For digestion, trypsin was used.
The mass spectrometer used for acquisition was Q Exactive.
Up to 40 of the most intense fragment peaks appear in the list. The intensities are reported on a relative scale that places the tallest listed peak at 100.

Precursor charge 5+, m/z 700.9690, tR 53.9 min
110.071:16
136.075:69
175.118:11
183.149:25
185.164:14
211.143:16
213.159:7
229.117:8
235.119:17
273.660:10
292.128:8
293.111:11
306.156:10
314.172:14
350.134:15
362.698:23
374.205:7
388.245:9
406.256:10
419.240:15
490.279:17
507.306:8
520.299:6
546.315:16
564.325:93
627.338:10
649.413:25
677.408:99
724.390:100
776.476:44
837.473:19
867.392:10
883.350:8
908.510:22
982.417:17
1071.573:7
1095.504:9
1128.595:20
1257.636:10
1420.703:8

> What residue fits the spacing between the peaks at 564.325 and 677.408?
The residue mass of leucine or isoleucine (L/I) is 113.084, which matches the gap of 113.083.

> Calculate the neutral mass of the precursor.
3499.809 Da, where the mass equals 5 times (m/z − 1.00728).

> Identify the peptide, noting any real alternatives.
[iTRAQ8plex]-TTGIVLDSGDGVTHNVPIYEGYALPHAIMR
Assignment confidence: 99%
Alternatives: none in contention

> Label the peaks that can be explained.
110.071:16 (imm. H)
136.075:69 (imm. Y)
175.118:11 (y1)
183.149:25 (internal PI-CO)
185.164:14 (internal IV-CO)
211.143:16 (internal PI)
213.159:7 (internal IV)
229.117:8 (internal LD)
235.119:17 (internal PH)
273.660:10 (?)
292.128:8 (internal GYA)
293.111:11 (internal YE)
306.156:10 (y2)
314.172:14 (y5^2)
350.134:15 (internal YEG)
362.698:23 (y6^2)
374.205:7 (internal PIY)
388.245:9 (?)
406.256:10 (b1)
419.240:15 (y3)
490.279:17 (y4)
507.306:8 (b2)
520.299:6 (?)
546.315:16 (b3-H2O)
564.325:93 (b3)
627.338:10 (y5)
649.413:25 (a4)
677.408:99 (b4)
724.390:100 (y6)
776.476:44 (b5)
837.473:19 (y7)
867.392:10 (?)
883.350:8 (?)
908.510:22 (y8)
982.417:17 (?)
1071.573:7 (y9)
1095.504:9 (?)
1128.595:20 (y10)
1257.636:10 (y11)
1420.703:8 (y12)